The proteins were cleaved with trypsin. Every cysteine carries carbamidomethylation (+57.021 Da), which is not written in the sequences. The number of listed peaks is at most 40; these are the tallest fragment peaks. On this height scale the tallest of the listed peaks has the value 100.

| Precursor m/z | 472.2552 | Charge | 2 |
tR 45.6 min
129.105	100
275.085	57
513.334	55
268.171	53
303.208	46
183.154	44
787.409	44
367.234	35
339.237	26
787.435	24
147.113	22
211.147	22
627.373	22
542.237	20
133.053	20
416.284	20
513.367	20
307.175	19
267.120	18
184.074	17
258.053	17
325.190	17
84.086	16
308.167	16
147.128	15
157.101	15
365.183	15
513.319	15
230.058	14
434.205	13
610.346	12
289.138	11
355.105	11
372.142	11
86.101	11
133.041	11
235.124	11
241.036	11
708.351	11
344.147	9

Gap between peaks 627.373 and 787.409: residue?
It works out to 160.036, which fits cysteine (C) with carbamidomethylation (residue mass 160.031).

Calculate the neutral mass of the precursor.
942.496 Da. Working: subtract the proton mass 1.00728 from the m/z, then multiply by 2.

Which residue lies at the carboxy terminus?
Lysine [K].

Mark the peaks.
[(147.11, "y1 +K"), (303.21, "y3 +GV"), (416.28, "y4 +I"), (513.33, "y5 +P"), (627.37, "y6 +N"), (787.41, "y7 +C"), (610.35, "y6-NH3"), (129.11, "a2"), (289.14, "a3"), (367.23, "internal PIGV"), (133.04, "immonium C(cam)")]

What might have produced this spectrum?
GVCNPIGVK, 99%

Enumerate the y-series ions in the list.
y1, y3, y4, y5, y6 and y7.

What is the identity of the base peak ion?
m/z 129.105 corresponds to a2, i.e. the first 2 residues (GV), charge 1+, minus CO.